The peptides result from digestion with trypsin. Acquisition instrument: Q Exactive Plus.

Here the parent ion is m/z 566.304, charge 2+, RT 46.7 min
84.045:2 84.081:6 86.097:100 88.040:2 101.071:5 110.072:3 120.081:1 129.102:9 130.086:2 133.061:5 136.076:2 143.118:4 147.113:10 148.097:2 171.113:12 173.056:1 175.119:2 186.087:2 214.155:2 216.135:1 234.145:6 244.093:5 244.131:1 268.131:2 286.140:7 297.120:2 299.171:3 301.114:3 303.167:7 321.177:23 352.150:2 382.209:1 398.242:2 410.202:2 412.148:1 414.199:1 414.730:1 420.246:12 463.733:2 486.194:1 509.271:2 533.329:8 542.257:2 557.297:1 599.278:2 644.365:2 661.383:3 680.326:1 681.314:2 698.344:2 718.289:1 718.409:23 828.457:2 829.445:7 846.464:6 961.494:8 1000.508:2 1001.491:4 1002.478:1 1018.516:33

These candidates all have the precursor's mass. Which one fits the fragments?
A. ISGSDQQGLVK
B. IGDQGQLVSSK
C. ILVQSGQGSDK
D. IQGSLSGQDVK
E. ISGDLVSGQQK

Option B, IGDQGQLVSSK. b and y ions with a match: 2 for A, 14 for B, 2 for C, 3 for D and 2 for E.

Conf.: firm, 99%
Peak identities: 147.113 [y_1], 234.145 [y_2], 321.177 [y_3], 420.246 [y_4], 533.329 [y_5], 661.383 [y_6], 718.409 [y_7], 846.464 [y_8], 961.494 [y_9], 1018.516 [y_10], 171.113 [b_2], 286.140 [b_3], 414.199 [b_4], 599.278 [b_6], 129.102 [y_1-H2O], 130.086 [y_1-NH3], 216.135 [y_2-H2O], 303.167 [y_3-H2O], 644.365 [y_6-NH3], 828.457 [y_8-H2O], 829.445 [y_8-NH3], 414.730 [y_8-H2O^2], 1000.508 [y_10-H2O], 1001.491 [y_10-NH3], 268.131 [b_3-H2O], 143.118 [a_2], 557.297 [prec-H2O^2], 173.056 [internal GD], 186.087 [internal QG], 244.093 [internal DQ], 299.171 [internal GQL], 301.114 [internal GDQ], 398.242 [internal GQLV], 84.045 [Imm-Q-NH3], 84.081 [Imm-K-NH3], 86.097 [Imm-L/I], 88.040 [Imm-D], 101.071 [Imm-Q]